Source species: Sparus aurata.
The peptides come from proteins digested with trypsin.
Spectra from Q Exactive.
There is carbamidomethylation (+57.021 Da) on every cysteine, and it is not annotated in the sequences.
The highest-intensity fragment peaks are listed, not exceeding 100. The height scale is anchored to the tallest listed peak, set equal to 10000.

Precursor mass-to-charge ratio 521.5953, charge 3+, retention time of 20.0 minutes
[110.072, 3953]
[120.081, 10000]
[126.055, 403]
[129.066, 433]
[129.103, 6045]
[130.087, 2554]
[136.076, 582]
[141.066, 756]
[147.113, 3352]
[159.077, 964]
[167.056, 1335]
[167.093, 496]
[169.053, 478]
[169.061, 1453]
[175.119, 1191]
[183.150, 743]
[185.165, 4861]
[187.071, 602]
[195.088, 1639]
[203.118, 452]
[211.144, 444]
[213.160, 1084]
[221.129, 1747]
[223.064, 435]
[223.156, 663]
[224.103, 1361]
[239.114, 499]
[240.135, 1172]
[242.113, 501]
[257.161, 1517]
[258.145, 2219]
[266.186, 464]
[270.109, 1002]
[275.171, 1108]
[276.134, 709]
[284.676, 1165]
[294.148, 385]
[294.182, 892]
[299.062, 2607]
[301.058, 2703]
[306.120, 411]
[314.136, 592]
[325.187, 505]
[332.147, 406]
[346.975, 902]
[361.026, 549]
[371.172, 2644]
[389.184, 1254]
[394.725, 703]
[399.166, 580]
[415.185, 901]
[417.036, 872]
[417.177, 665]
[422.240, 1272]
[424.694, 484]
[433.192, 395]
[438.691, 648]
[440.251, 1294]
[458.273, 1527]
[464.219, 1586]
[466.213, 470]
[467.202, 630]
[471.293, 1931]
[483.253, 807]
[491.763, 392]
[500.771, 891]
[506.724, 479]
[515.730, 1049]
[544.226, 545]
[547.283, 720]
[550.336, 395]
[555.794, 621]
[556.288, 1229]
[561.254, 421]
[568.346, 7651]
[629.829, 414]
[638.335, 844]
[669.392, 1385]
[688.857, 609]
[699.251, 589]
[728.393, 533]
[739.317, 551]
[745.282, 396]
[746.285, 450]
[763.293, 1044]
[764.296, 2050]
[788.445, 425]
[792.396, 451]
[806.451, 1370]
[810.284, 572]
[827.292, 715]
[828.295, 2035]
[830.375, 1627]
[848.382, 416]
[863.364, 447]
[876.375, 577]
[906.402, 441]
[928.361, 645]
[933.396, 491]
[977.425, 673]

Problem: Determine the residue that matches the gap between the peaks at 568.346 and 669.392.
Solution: Here the gap is 101.046, a match for threonine (T) with its residue mass of 101.048.

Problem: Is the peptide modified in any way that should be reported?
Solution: No modification to report.

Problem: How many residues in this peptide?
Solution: A total of 14 residues.

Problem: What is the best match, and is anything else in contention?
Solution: EGTFQGHHTPPVQK
Reliability: 99%

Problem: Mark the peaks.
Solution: [(120.081, "immonium F"), (568.346, "y5"), (129.103, "y1-H2O"), (110.072, "immonium H"), (147.113, "y1"), (130.087, "y1-NH3"), (258.145, "y2-NH3"), (471.293, "y4"), (195.088, "internal-GH"), (257.161, "y2-H2O"), (169.061, "b2-H2O"), (669.392, "y6"), (806.451, "y7"), (422.240, "internal-PPVQ"), (556.288, "y10-NH3^2+"), (284.676, "y5^2+"), (275.171, "y2"), (270.109, "b3-H2O"), (159.077, "a2"), (294.182, "internal-PPV"), (500.771, "y9^2+"), (638.335, "y11^2+"), (276.134, "internal-FQ"), (394.725, "y7-H2O^2+"), (977.425, "b9-H2O"), (417.177, "b4-H2O"), (438.691, "b8-H2O^2+"), (555.794, "y10-H2O^2+"), (688.857, "y12^2+"), (187.071, "b2"), (876.375, "b8-H2O"), (739.317, "b7-H2O"), (325.187, "internal-PVQ"), (239.114, "internal-HT"), (167.093, "internal-GH-CO"), (788.445, "y7-H2O"), (332.147, "internal-GHH"), (433.192, "internal-GHHT"), (491.763, "y9-H2O^2+")]

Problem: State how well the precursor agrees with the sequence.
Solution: Calculation gives m/z 521.5952, hence an error of +0.2 ppm.

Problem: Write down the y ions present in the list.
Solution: y1, y2, y4, y5, y6, y7, y9, y11 and y12.

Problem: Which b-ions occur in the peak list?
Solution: b2.

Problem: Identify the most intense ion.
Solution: m/z 120.081 is assigned as immonium F, that is, the immonium ion of phenylalanine.